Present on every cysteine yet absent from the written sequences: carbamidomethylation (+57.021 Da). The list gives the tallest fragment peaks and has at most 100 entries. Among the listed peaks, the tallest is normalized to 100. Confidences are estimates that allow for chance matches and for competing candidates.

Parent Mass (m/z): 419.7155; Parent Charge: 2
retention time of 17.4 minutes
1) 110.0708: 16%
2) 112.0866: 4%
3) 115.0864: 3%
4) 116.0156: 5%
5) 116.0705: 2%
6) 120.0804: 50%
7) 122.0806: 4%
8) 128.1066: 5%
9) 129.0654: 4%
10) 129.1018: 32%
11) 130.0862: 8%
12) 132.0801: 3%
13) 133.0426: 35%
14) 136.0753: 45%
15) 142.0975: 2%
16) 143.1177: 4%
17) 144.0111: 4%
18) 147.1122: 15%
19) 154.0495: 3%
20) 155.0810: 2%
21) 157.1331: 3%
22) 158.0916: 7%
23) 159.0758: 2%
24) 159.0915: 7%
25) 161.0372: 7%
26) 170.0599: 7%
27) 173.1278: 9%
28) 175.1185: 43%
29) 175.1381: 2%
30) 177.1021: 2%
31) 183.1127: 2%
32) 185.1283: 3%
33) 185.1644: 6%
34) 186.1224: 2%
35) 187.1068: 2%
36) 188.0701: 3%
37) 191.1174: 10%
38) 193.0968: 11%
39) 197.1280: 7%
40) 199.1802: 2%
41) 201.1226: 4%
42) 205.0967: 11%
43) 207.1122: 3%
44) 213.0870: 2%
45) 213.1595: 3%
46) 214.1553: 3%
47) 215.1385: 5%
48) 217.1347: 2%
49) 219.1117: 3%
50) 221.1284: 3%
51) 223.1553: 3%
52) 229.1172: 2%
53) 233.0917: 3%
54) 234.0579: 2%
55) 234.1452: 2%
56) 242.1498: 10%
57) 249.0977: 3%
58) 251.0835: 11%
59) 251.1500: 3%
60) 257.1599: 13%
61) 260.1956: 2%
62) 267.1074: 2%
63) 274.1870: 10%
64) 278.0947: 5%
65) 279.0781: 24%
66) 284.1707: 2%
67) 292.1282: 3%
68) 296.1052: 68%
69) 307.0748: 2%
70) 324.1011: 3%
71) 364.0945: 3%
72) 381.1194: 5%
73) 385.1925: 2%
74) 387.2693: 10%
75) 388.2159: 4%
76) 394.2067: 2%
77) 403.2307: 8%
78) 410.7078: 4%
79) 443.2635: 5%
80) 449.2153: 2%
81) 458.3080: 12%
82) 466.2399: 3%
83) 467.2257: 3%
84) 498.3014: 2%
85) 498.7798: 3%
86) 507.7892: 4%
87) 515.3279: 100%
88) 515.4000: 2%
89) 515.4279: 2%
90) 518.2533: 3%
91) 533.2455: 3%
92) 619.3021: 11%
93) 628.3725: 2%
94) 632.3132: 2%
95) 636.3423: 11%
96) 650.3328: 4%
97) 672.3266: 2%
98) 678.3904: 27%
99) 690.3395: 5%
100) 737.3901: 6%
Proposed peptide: CYGAIVR - firm, 99%
Calculated mass: 837.4167 Da
Share of listed intensity explained: 49%
Bonds covered: 6 of 6
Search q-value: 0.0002
Measured neutral mass: 837.416 Da
Order not shown by the fragments: none
Peak assignments: y(5) at 515.3279; a(2) at 296.1052; imm(Y) at 136.0753; y(1) at 175.1185; a(1) at 133.0426; y(6) at 678.3904; y(2)-NH3 at 257.1599; y(4) at 458.3080; y(3) at 387.2693; int GAI at 242.1498; y(2) at 274.1870; y(1)-NH3 at 158.0916; int IV-CO at 185.1644; b(3) at 381.1194; int GA at 129.0654; precursor-H2O²⁺ at 410.7078; imm(R-NH3) at 112.0866; int IV at 213.1595; int YGA at 292.1282; b(2) at 324.1011; int AI-CO at 157.1331; int AI at 185.1283; y(5)-NH3 at 498.3014

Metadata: For digestion, trypsin was used. Instrument: Orbitrap Exploris 480 (fragmentation by HCD).